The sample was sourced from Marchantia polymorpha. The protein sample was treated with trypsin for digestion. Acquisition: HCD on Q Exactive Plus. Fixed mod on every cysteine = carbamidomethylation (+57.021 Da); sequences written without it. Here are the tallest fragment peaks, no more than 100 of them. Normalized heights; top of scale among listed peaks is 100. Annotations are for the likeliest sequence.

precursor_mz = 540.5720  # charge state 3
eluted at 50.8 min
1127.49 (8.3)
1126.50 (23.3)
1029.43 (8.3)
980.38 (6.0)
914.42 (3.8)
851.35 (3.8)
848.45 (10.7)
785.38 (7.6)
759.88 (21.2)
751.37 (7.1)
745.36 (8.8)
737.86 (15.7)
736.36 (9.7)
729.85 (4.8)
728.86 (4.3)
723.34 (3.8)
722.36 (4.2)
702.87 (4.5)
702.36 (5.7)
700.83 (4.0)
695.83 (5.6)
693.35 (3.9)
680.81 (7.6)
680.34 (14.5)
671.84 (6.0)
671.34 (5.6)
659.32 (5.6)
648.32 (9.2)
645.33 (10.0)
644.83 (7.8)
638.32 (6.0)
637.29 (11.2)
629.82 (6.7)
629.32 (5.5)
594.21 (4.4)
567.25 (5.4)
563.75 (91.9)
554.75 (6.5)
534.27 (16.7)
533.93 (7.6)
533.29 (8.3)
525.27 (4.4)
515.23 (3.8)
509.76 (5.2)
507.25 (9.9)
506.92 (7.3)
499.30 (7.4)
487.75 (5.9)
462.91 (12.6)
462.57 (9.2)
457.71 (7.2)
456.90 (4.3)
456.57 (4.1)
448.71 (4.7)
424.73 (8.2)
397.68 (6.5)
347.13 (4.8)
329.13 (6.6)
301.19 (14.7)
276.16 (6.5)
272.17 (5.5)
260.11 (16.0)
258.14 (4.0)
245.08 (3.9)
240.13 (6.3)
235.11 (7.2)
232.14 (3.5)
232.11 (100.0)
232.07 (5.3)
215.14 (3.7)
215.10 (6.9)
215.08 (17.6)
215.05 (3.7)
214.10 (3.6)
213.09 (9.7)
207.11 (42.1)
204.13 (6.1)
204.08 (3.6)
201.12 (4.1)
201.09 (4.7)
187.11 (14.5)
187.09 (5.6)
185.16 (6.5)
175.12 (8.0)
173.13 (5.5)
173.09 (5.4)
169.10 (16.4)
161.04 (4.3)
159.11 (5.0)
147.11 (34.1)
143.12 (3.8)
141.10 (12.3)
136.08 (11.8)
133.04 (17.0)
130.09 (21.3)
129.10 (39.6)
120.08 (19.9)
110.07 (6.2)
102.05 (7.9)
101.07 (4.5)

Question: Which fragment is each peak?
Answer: {"immonium E": 102.05, "immonium H": 110.07, "immonium F": 120.08, "y1-H2O": 129.10, "y1-NH3": 130.09, "a1": 133.04, "y1": 147.11, "internal-VS-CO": 159.11, "internal-VS-H2O": 169.10, "internal-SL-CO": 173.13, "internal-VS": 187.11, "internal-SL": 201.12, "internal-SF-CO": 207.11, "internal-PD": 213.09, "a2": 232.11, "internal-SF": 235.11, "internal-DE": 245.08, "y2-H2O": 258.14, "b2": 260.11, "y2": 276.16, "b3-H2O": 329.13, "b3": 347.13, "y8-H2O 2+": 448.71, "y8 2+": 457.71, "y9 2+": 515.23, "y5": 533.29, "y10-H2O 2+": 554.75, "y10 2+": 563.75, "y11 2+": 637.29, "y6": 648.32, "y12 2+": 680.81, "y7": 785.38, "y8": 914.42, "y9": 1029.43, "y10": 1126.50}

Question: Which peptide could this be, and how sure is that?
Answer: CVSFPDEHDGSLEK (99%)

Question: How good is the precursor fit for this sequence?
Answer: The error is +0.5 ppm, given a calculated m/z of 540.5717.

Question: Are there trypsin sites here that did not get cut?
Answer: No missed cleavages.